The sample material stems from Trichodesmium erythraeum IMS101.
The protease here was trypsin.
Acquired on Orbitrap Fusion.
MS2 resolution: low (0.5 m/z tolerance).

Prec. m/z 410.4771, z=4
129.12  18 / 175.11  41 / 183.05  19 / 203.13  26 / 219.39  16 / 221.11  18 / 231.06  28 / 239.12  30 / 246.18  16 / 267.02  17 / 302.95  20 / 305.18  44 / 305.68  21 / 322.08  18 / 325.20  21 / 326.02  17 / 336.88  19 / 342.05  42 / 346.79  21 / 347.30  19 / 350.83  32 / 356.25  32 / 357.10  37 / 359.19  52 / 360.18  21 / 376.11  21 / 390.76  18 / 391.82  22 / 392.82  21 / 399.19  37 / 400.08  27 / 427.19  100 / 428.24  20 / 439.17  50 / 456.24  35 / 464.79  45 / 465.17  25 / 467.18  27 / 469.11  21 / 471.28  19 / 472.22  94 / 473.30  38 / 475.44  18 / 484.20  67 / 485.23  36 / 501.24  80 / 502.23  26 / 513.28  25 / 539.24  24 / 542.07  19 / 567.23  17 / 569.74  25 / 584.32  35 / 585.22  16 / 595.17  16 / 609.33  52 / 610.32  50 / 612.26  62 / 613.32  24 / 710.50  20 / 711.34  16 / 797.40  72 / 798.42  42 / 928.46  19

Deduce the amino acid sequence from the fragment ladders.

The precursor at m/z 410.4771 with charge 4+ has a neutral mass of 1637.879 Da.

y ladder as read from the C-terminus, with water plus a proton (19.018) as the base:
y1 175.11: +156.09 = R
y2 246.18: +71.07 = A
y3 359.19: +113.01 = L/I
y4 472.22: +113.03 = L/I
y5 609.33: +137.11 = H
y6 710.50: +101.17 = T
y7 797.40: +86.90 = S
y8 928.46: +131.06 = M
What remains between the final y ion and the whole peptide (MH+)? 710.43 = a gap that this step does not resolve

b ladder (N-terminus first), start = proton (1.007):
b(n) 427.19: +426.18 = a gap that this step does not resolve
b(n) 484.20: +57.01 = G
b(n) 612.26: +128.06 = K/Q

Joining the ladders at b 612.26 and y 928.46: 99.17 = V

These steps get as far as [426.18 Da]G(K/Q)VMSTHLLAR, leaving the gaps open. L stands for leucine or isoleucine, which have the same mass.

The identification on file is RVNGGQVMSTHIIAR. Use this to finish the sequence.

RVNG accounts for the 426.18 gap (calc. 426.234).
Calculated mass 1637.878 Da; observed 1637.879 Da.

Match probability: 99%
Assignments: b4 (427.19); y4 (472.22); y7 (797.40); b5 (484.20); b6 (612.26); y3 (359.19); y5 (609.33); y8²⁺ (464.79); y5²⁺ (305.18); y7+i (798.42); y1 (175.11); y4+i (473.30); y7²⁺ (399.19); b11²⁺ (584.32); b7²⁺ (356.25); b2-NH3 (239.12); b5-NH3 (467.18); b6+i (613.32); b4+i (428.24); y6 (710.50); y8 (928.46); b7-H2O²⁺ (347.30); y2 (246.18)